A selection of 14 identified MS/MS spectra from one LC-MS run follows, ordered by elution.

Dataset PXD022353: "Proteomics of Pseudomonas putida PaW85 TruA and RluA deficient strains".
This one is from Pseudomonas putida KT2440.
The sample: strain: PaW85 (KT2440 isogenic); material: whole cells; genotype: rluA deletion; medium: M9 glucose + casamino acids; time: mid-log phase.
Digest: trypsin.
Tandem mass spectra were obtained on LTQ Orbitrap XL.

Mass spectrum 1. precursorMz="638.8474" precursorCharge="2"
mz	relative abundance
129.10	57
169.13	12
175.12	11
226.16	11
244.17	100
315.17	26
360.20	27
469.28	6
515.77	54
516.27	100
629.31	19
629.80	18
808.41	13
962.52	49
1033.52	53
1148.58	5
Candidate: KGEPVEPAPQPK
How sure: very likely, 90%
Ions assigned: 129.10 = y1-H2O, 226.16 = y2-H2O, 244.17 = y2, 315.17 = b3, 469.28 = y4, 808.41 = b8, 962.52 = y9, 1033.52 = b10, 1148.58 = y11

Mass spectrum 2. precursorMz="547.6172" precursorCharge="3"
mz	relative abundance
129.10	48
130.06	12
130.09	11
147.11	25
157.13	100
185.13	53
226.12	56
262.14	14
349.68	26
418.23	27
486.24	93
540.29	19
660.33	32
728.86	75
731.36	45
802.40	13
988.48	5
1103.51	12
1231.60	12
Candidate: LAPQKDWAANQGVDK
How sure: near certain, 99%
Ions assigned: 129.10 = y1-H2O, 130.09 = y1-NH3, 147.11 = y1, 157.13 = a2, 185.13 = b2, 226.12 = int(PQ), 262.14 = y2, 418.23 = y4, 486.24 = y13+++, 660.33 = y6, 728.86 = y13++, 731.36 = y7, 802.40 = y8, 988.48 = y9, 1103.51 = y10, 1231.60 = y11

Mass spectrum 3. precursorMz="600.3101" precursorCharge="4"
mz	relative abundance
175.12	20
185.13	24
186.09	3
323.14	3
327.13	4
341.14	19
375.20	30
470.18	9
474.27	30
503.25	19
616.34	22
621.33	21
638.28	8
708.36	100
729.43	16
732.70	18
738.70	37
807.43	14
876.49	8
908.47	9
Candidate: AIESDGFKSLKEGQTVSFVAER
How sure: very likely, 85%
Ions assigned: 175.12 = y1, 185.13 = b2, 186.09 = int(GQ), 375.20 = y3, 474.27 = y4, 621.33 = y5, 708.36 = y6, 738.70 = y20+++, 807.43 = y7, 908.47 = y8

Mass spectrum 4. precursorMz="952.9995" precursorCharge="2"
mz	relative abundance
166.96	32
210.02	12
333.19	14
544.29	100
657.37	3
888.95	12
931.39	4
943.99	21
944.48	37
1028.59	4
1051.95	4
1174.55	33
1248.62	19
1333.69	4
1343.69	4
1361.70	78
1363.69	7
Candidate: AGVYEELDRSKLPNWK
How sure: very likely, 90%
Ions assigned: 333.19 = y2, 544.29 = y4, 657.37 = y5, 888.95 = y14++, 943.99 = precursor-H2O++, 944.48 = precursor-NH3++, 1028.59 = y8, 1248.62 = b11, 1343.69 = b12-H2O, 1361.70 = b12

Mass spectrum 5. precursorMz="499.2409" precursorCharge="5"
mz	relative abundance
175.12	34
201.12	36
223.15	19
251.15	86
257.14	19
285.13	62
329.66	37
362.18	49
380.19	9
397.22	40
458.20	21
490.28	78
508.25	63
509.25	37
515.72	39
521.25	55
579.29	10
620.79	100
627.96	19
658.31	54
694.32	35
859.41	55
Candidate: HLEQAELFHFPLDDAAHQSMR
How sure: near certain, 99%
Ions assigned: 175.12 = y1, 223.15 = a2, 251.15 = b2, 257.14 = int(FH-CO), 285.13 = int(FH), 329.66 = y5++, 362.18 = b3-H2O, 380.19 = b3, 458.20 = y8++, 508.25 = b4, 515.72 = y9++, 521.25 = y4, 579.29 = b5, 620.79 = y11++, 658.31 = y5, 694.32 = y12++

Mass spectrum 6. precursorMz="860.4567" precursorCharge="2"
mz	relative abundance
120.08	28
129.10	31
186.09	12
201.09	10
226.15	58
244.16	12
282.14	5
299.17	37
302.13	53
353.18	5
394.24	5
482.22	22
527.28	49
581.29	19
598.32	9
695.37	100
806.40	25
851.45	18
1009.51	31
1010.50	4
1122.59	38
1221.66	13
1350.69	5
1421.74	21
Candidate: QGIAEVLWQPAPKPEG
How sure: near certain, 99%
Ions assigned: 186.09 = b2, 201.09 = int(AE), 226.15 = int(PK), 282.14 = b3-NH3, 299.17 = b3, 302.13 = y3, 353.18 = b4-NH3, 394.24 = int(PAPK), 482.22 = b5-NH3, 527.28 = y5, 581.29 = b6-NH3, 598.32 = b6, 695.37 = y7, 806.40 = y8-NH3, 851.45 = precursor-H2O++, 1009.51 = y9, 1122.59 = b10, 1221.66 = y11, 1350.69 = y12, 1421.74 = y13

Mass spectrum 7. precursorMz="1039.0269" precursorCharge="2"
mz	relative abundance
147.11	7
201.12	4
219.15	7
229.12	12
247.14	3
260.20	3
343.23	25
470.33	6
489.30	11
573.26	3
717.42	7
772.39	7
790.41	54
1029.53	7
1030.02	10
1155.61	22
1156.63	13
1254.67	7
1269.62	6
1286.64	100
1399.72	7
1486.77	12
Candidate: KADFQSLPELDDVETQLK selected as M+1
How sure: very likely, 90%
Ions assigned: 147.11 = y1, 201.12 = int(SL), 229.12 = int(LD), 260.20 = y2, 489.30 = y4, 573.26 = b5-NH3, 717.42 = y6, 772.39 = b7-H2O, 790.41 = b7, 1029.53 = precursor-H2O++, 1030.02 = precursor-NH3++, 1269.62 = y11-NH3, 1286.64 = y11, 1399.72 = y12, 1486.77 = y13

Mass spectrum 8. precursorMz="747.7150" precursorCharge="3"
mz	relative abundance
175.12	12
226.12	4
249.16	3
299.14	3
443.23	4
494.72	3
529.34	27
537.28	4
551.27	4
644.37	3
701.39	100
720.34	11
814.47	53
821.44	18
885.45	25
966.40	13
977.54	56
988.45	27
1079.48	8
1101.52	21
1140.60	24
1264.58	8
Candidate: SANC(+57.02)LKAENIYYIGDLIQR
How sure: very likely, 90%
Ions assigned: 175.12 = y1, 494.72 = b9++, 529.34 = y4, 551.27 = b10++, 644.37 = y5, 701.39 = y6, 814.47 = y7, 977.54 = y8, 988.45 = b9, 1101.52 = b10, 1140.60 = y9, 1264.58 = b11

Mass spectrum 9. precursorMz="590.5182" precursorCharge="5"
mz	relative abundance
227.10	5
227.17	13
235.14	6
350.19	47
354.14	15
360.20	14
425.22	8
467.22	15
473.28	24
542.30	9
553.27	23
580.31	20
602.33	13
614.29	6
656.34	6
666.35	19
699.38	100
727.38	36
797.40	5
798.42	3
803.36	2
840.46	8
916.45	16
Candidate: TDHILFIASGAFHLSKPSDLVPELQGR
How sure: very likely, 90%
Ions assigned: 227.10 = int(PE), 227.17 = int(IL), 350.19 = y6++, 354.14 = b3, 360.20 = y3, 467.22 = b4, 473.28 = y4, 580.31 = b5, 602.33 = y5, 699.38 = y6, 727.38 = b6, 840.46 = b7

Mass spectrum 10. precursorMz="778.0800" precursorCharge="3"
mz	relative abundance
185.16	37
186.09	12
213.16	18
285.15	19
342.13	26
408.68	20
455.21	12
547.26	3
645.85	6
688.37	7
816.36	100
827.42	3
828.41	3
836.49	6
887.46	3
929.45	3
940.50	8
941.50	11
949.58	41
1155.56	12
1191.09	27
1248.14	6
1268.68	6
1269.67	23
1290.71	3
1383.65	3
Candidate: LLLRDPQLPDELLPGDWEGR
How sure: very likely, 90%
Ions assigned: 342.13 = int(PDE), 408.68 = y7++, 455.21 = int(LPDE), 547.26 = y4, 645.85 = b11++, 816.36 = y7, 836.49 = b7, 929.45 = y8, 949.58 = b8, 1290.71 = b11, 1383.65 = y12

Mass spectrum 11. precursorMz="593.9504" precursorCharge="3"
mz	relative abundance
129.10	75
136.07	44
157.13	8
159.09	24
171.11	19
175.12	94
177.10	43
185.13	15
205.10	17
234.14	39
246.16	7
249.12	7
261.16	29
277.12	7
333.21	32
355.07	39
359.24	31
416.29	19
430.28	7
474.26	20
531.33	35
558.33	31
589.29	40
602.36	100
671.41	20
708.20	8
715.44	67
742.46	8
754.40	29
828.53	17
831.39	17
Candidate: WFELMIENQDDLAR
How sure: very likely, 90%
Ions assigned: 159.09 = Imm-W, 175.12 = y1, 246.16 = y2, 359.24 = y3, 474.26 = y4, 589.29 = y5

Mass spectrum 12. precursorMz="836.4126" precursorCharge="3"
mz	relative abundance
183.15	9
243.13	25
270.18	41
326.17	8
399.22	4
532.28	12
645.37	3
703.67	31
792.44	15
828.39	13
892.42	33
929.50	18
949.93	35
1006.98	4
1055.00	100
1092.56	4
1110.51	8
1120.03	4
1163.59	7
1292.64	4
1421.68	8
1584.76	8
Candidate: GVIEPLDGAAYEEAYHFIQQTR
How sure: near certain, 98%
Ions assigned: 243.13 = int(IE), 270.18 = b3, 326.17 = int(PLD), 399.22 = b4, 532.28 = y4, 645.37 = y5, 792.44 = y6, 828.39 = y13++, 892.42 = y15++, 929.50 = y7, 949.93 = y16++, 1055.00 = y18++, 1092.56 = y8, 1110.51 = y19-H2O++, 1163.59 = y9, 1292.64 = y10, 1421.68 = y11, 1584.76 = y12

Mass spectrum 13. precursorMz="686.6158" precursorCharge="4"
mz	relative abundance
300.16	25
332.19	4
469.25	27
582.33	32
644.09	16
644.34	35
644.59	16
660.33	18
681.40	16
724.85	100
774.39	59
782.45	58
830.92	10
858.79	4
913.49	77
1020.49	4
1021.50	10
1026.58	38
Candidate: GIPVDVHKEEGVSAAEVIMTVLHAGGK
How sure: very likely, 90%
Ions assigned: 300.16 = int(AEV), 332.19 = y4, 469.25 = y5, 582.33 = y6, 644.09 = y25++++, 644.34 = y25++++ iso1, 644.59 = y25++++ iso2, 681.40 = y7, 782.45 = y8, 913.49 = y9, 1026.58 = y10

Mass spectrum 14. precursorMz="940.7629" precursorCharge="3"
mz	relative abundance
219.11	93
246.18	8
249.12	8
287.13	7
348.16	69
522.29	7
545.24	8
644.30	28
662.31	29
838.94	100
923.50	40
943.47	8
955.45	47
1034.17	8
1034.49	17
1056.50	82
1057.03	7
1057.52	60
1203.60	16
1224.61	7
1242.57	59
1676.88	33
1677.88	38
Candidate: EFTGQVWSWQNSQWTSNTMFEVK
How sure: very likely, 90%
Ions assigned: 246.18 = y2, 249.12 = a2, 287.13 = int(TGQ), 522.29 = y4, 545.24 = b5-H2O, 644.30 = b6-H2O, 662.31 = b6, 955.45 = y8, 1056.50 = y9, 1242.57 = y10